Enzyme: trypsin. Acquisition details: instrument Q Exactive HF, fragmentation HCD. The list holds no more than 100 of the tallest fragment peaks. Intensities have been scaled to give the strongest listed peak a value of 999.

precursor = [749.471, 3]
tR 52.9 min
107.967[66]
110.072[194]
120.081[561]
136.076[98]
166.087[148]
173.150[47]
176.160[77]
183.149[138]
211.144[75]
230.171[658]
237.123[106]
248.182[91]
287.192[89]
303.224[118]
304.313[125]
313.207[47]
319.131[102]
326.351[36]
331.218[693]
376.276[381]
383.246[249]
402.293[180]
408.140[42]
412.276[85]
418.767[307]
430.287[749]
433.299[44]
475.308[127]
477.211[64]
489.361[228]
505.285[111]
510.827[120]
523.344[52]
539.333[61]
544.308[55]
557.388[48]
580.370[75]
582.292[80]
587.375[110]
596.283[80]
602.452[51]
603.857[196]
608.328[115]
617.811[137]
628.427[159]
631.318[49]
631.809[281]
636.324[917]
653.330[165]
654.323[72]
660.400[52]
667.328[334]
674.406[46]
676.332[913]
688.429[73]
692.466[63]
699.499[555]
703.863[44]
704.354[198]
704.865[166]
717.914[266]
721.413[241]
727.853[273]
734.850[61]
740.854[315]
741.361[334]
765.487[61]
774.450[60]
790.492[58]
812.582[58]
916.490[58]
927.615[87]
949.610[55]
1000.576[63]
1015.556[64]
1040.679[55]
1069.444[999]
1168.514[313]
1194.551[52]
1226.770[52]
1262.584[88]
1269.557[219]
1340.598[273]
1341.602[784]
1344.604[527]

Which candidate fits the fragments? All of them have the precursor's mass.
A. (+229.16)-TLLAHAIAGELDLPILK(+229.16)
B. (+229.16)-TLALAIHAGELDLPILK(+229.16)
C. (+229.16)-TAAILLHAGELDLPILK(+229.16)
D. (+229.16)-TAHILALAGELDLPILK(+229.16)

A, (+229.16)-TLLAHAIAGELDLPILK(+229.16). Number of matched b and y ions: 22 for A, 18 for B, 17 for C and 20 for D.

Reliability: very high
Assigned peaks: y1 = 376.276, y2 = 489.361, y3 = 602.452, y4 = 699.499, y5 = 812.582, y6 = 927.615, y7 = 1040.679, y9 = 1226.770, b1 = 331.218, b3 = 557.388, b4 = 628.427, b5 = 765.487, b5^2 = 383.246, b6^2 = 418.767, b7 = 949.610, b7^2 = 475.308, b8^2 = 510.827, b9^2 = 539.333, b10^2 = 603.857, b11^2 = 660.400, b12^2 = 717.914, b13^2 = 774.450, a1 = 303.224, immonium H = 110.072, tag ion = 230.171